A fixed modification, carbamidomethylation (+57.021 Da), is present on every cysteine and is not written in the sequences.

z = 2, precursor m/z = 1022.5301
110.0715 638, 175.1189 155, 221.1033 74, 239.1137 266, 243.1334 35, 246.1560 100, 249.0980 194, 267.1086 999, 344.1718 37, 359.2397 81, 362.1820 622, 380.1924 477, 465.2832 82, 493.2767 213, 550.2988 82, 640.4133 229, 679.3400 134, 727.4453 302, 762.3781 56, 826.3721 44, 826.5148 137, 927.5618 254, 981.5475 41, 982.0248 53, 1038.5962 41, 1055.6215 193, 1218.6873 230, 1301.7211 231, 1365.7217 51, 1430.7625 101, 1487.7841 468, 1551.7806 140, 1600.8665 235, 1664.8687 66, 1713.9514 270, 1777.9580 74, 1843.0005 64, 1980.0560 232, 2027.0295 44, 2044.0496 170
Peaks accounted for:
175.1189	y1 +R
246.1560	y2 +A
359.2397	y3 +I
640.4133	y6 +PAL
727.4453	y7 +S
826.5148	y8 +V
927.5618	y9 +T
1055.6215	y10 +Q
1218.6873	y11 +Y
1365.7217	y12 +M[Oxidation]
1551.7806	y14 +GE
1664.8687	y15 +L
1777.9580	y16 +L
267.1086	b2 +HE
380.1924	b3 +L
493.2767	b4 +L
550.2988	b5 +G
679.3400	b6 +E
826.3721	b7 +M[Oxidation]
1038.5962	y10-NH3
1301.7211	y12-CH4SO
1430.7625	y13-CH4SO
1487.7841	y14-CH4SO
1600.8665	y15-CH4SO
1713.9514	y16-CH4SO
1843.0005	y17-CH4SO
249.0980	b2-H2O
362.1820	b3-H2O
762.3781	b7-CH4SO
239.1137	a2
465.2832	a4
2044.0496	precursor
243.1334	internal EL
110.0715	imm H
Interpretation: HELLGEM[Oxidation]YQTVSPALIAR (0.99)
Modifications: oxidation on M7 | Formula: C90H146N24O28S | Monoisotopic mass: 2043.0459 Da | Mass error: -0.1 ppm | Explained intensity: 94% | Bonds covered: 14 of 17 | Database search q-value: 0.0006 | Protein: Cullin-associated NEDD8-dissociated protein 1 (LOC118274220, A0A2H1WDM1) | Position in protein: 369-386 | Taxon: Spodoptera frugiperda | Observed mass: 2043.046 Da | Order not fixed by the main ion series: H1-E2, P13-L15

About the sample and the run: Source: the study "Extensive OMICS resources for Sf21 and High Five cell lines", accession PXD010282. Species listed for the study: Spodoptera frugiperda and Trichoplusia ni. Experimental condition: strain: Sf21; material: cells; extract: tryptic peptides, high pH reversed-phase prefractionated; method: MaxQuant Andromeda peak list, HCD FTMS. Cleavage enzyme: trypsin. Processing: isotope clusters collapsed and converted to charge 1; other peaks left as measured.